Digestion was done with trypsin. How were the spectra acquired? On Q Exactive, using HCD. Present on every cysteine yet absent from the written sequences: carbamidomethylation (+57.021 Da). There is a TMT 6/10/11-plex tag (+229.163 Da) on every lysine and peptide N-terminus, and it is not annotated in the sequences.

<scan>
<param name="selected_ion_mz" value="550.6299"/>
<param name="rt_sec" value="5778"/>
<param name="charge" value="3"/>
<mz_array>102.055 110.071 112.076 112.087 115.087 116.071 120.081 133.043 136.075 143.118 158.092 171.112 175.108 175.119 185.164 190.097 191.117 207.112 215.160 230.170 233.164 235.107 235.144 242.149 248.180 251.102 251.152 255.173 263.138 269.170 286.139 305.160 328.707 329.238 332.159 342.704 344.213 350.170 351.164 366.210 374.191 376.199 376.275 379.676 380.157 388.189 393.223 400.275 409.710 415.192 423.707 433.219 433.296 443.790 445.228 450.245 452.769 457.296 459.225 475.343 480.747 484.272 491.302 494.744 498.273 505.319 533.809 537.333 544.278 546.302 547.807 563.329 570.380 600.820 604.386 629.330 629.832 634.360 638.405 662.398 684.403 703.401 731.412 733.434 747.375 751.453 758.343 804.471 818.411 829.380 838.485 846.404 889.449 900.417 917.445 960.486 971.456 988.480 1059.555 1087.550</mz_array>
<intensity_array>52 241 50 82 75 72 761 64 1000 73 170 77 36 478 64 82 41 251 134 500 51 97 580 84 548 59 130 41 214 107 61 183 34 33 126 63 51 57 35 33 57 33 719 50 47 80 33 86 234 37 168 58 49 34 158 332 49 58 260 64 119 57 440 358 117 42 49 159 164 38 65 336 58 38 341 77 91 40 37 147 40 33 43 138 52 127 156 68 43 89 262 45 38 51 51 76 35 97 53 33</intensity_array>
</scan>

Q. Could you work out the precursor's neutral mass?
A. (m/z − 1.00728) × 3 = 1648.868 Da.

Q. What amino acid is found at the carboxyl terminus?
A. It is arginine (R).

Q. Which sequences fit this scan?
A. RDCGGAAAVLGAFR (0.99)

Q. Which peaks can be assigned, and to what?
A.
ion	m/z
immonium F	120.08
intact tag	230.17
y1	175.12
b8^2+	494.74
y5	563.33
y4	450.25
b7^2+	459.23
y2-17	305.16
y1-17	158.09
b6^2+	423.71
b9^2+	544.28
b5-17	758.34
y6	662.40
y7	733.43
b2^2+	251.15
b8	988.48
b11^2+ isotope	629.83
b6-17	829.38
b2-18^2+	242.15
immonium R-17	112.09
b5^2+	388.19
b11^2+	629.33
a8	960.49
y8	804.47
immonium C(cam)	133.04
y4-17	433.22
b2-17	484.27
a9	1059.56
b7	917.45
b7-17	900.42
b5-17^2+	379.68
b6	846.40
a6	818.41
a7	889.45
b10^2+	600.82
y5-17	546.30
b6-17^2+	415.19
b4-17^2+	351.16
b8-17	971.46
y3-17	376.20
y3	393.22
b9	1087.55

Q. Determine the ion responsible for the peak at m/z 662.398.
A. m/z 662.398 represents y6, namely the last 6 residues (VLGAFR), charge 1+.

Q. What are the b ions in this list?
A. b2, b5, b6, b7, b8, b9, b10 and b11.

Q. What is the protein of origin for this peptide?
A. Probable aminopeptidase NPEPL1 (Npepl1, Q6NSR8), residues 282 to 295.

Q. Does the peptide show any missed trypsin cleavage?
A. Yes: after R1 (1 in all).